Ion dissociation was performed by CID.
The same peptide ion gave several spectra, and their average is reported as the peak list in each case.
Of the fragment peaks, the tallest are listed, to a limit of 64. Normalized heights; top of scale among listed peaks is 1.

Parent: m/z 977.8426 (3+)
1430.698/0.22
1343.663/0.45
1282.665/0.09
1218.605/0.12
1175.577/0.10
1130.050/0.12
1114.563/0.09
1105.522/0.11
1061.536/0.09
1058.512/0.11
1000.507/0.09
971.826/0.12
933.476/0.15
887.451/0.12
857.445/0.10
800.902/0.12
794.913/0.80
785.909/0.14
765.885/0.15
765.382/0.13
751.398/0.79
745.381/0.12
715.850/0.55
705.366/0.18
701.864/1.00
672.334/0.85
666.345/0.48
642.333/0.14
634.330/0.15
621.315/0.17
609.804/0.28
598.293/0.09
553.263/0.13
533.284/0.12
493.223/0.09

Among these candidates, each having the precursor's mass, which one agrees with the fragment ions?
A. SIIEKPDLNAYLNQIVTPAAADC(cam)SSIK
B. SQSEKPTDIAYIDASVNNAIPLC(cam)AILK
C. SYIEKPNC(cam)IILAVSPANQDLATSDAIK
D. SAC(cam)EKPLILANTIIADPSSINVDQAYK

The answer is C.

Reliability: 99%
Fragment matches: 701.864 b12++, 672.334 y13++, 794.913 b14++, 751.398 b13++, 715.850 y14++, 666.345 b11++, 1343.663 y13, 609.804 b10++, 1430.698 y14, 705.366 y7, 621.315 b5, 765.885 y15++ iso1, 933.476 y9, 634.330 y6, 785.909 b14-H2O++, 553.263 b9++, 765.382 y15++, 971.826 p-H2O+++, 800.902 y16++, 1218.605 b10, 533.284 y5, 1105.522 b9, 1175.577 y11, 857.445 y17++, 1061.536 y10, 493.223 b4, 598.293 int(PNC(cam)II)